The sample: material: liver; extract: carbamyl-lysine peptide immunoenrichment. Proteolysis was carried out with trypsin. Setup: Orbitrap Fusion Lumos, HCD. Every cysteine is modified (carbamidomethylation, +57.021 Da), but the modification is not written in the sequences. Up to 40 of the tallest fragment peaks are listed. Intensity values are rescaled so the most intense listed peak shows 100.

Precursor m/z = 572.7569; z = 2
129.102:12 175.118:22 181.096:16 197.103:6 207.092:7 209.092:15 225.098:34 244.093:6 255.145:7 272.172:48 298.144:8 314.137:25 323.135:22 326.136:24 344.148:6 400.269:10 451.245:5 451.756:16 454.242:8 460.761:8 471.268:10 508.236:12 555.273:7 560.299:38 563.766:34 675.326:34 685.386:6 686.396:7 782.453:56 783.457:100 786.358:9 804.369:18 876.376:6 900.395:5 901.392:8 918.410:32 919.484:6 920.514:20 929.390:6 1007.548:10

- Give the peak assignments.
  y1	175.118
b2-H2O	209.092
y2-NH3	255.145
y2	272.172
b3-H2O	323.135
y3	400.269
y8^2	508.236
y4	560.299
y5	675.326
y6-H2O	786.358
y6	804.369
y7-H2O	900.395
y7-NH3	901.392
y7	918.410

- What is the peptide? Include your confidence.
  EPNEDCKPR - firm, 99%

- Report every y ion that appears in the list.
  y1, y2, y3, y4, y5, y6, y7 and y8.

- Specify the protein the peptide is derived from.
  Catenin delta-1 (Ctnnd1, P30999), residues 511 to 519; the same sequence is also encoded elsewhere (other genes: 2).

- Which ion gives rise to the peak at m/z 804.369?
  The signal at m/z 804.369 corresponds to y6, namely the last 6 residues (EDCKPR), charge 1+.

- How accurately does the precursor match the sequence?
  Taking 572.7562 as the calculated m/z, the error equals +1.2 ppm.